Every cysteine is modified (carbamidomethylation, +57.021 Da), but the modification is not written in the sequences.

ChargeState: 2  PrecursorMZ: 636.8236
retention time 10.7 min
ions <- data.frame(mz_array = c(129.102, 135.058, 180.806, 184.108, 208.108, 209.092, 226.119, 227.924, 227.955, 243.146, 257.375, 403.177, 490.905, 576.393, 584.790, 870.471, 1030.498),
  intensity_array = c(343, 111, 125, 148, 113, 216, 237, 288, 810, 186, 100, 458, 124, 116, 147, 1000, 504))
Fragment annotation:
870.47,y7
1030.50,y8 +C
243.15,b2 +NK
403.18,b3 +C
129.10,y1-H2O
226.12,b2-NH3
Suggested sequence: NKCPLQQQEK
Posterior probability: 0.60
Also possible: none

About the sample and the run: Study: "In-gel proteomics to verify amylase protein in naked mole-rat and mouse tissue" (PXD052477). Species listed for the study: Mus musculus and Heterocephalus glaber. Tissue homogenized in RIPA, SDS-PAGE, gel bands (22-65 kDa) excised, reduced, alkylated, trypsin digested, StageTip cleanup; nanoLC C18 on Orbitrap Exploris 480 with FAIMS (-40/-60 V), DDA top 12. Conditions of this sample: extract: in-gel tryptic digest. Digested with trypsin. Mass spectrometer: Orbitrap Exploris 480. Fragmentation method: HCD.